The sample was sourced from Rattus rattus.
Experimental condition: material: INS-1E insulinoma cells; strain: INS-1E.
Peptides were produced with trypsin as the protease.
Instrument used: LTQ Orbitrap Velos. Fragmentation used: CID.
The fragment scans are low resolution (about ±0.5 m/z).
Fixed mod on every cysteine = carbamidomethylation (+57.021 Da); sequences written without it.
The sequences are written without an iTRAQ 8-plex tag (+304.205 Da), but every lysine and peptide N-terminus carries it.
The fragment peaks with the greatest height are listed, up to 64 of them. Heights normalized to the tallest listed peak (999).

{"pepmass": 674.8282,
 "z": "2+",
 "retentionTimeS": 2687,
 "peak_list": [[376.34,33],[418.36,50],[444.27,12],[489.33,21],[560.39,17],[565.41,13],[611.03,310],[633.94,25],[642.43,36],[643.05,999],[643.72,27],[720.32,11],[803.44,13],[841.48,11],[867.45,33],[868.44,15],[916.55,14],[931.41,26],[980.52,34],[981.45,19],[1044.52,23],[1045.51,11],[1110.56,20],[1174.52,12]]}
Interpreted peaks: y7 (931.41) | b1 (418.36) | b2 (565.41) | b4 (841.48)
Leading candidate: LFM[Oxidation]EM[Oxidation]ADR
Certainty: fairly high, 90%
Mods: oxidation on M3 and oxidation on M5; Elemental formula: C50[13C]7H93N14[15N]O18S2; Monoisotopic mass: 1347.6470 Da; Precursor mass error: -3.8 ppm; Share of listed intensity explained: 6%; Cleavages seen: 3 of 7; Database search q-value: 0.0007; Precursor neutral mass: 1347.642 Da; Order not shown by the fragments: M3-E4, M5-R8